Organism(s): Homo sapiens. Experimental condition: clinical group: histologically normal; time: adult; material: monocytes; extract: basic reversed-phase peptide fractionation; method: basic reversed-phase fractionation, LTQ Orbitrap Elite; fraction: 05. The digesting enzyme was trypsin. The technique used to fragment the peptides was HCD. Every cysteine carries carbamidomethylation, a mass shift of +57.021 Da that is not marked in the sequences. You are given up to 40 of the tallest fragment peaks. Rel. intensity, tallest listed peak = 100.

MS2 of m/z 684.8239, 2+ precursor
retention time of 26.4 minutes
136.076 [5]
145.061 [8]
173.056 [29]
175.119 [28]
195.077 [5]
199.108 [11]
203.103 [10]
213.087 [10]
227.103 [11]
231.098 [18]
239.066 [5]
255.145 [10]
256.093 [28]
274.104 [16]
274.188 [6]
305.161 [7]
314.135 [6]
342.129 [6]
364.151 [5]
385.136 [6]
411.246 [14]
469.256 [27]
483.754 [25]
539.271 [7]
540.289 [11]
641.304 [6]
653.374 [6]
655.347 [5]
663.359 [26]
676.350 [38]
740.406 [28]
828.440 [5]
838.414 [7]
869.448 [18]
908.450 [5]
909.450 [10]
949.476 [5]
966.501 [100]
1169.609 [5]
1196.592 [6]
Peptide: [Carbamyl]-ETEPESLEHVR
Est. probability: 0.99
Could also be: none close
Chemical formula: C56H89N17O23 | Theoretical neutral mass: 1367.6317 Da | Backbone bonds with an ion: 10 of 10 | Precursor neutral mass: 1367.633 Da | Residues whose order the peaks leave open: none
Marked peaks: 145.061 = a(1), 173.056 = b(1), 175.119 = y(1), 199.108 = internal EP-CO, 203.103 = internal TE-CO, 213.087 = internal TE-H2O, 227.103 = internal EP, 231.098 = internal TE, 256.093 = b(2)-H2O, 274.104 = b(2), 274.188 = y(2), 314.135 = internal PES, 385.136 = b(3)-H2O, 411.246 = y(3), 483.754 = y(8)(2+), 539.271 = y(9)-H2O(2+), 540.289 = y(4), 653.374 = y(5), 740.406 = y(6), 869.448 = y(7), 949.476 = y(8)-NH3, 966.501 = y(8), 1196.592 = y(10)